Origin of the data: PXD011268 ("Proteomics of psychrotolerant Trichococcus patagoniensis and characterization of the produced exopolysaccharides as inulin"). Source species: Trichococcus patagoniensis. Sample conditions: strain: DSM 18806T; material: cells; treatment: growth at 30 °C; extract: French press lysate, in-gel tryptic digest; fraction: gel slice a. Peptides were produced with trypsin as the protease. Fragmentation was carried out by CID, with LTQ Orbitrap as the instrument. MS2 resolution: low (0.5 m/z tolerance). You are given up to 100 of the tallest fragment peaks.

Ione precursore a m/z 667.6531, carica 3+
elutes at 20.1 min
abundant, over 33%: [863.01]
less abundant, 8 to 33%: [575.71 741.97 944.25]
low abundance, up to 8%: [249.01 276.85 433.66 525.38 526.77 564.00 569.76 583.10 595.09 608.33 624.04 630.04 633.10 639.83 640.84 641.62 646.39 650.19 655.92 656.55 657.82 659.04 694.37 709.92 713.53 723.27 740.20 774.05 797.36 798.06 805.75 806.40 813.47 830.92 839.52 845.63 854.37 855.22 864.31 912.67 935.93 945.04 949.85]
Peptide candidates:
* LYNQGM[Oxidation]ILGENNEKM[Oxidation]SK - firm, 99%
Precursor error: +1.6 ppm | Bond coverage: 6 of 16 | Species: Trichococcus patagoniensis | Neutral mass: 1999.937 Da
Identified fragments: 526.77 -> y9++ | 575.71 -> y15+++ | 639.83 -> y11++ | 713.53 -> y12++ | 741.97 -> y13++ | 863.01 -> y15++ | 944.25 -> y16++